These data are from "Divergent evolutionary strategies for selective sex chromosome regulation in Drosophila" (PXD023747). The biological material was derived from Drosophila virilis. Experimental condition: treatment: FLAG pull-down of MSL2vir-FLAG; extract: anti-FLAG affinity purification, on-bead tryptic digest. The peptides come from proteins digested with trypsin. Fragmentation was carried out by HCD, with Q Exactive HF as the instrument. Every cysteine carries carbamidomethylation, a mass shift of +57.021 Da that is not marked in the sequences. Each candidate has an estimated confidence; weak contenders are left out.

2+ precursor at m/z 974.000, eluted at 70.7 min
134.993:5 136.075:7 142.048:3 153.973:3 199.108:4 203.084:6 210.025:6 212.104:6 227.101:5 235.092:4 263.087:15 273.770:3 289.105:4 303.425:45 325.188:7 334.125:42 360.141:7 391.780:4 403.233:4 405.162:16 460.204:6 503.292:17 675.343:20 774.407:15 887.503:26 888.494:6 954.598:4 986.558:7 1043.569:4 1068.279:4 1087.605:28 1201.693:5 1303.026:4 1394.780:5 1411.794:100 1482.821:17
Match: MMAMAPNLTVLVGDTVGAR
Assignment confidence: 99%
Mods: none
Calculated mass: 1945.9788 Da
Backbone bonds with an ion: 10 of 18
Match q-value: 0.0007
Species: Drosophila virilis
Order not fixed by the main ion series: P6-L8, G13-D14, T15-R19
Ion assignments: {"203.084": "internal MA", "212.104": "internal PN", "235.092": "a2", "263.087": "b2", "325.188": "internal PNL", "334.125": "b3", "405.162": "internal MAMA", "503.292": "y5", "675.343": "y7", "774.407": "y8", "887.503": "y9", "986.558": "y10", "1087.605": "y11", "1411.794": "y14", "1482.821": "y15"}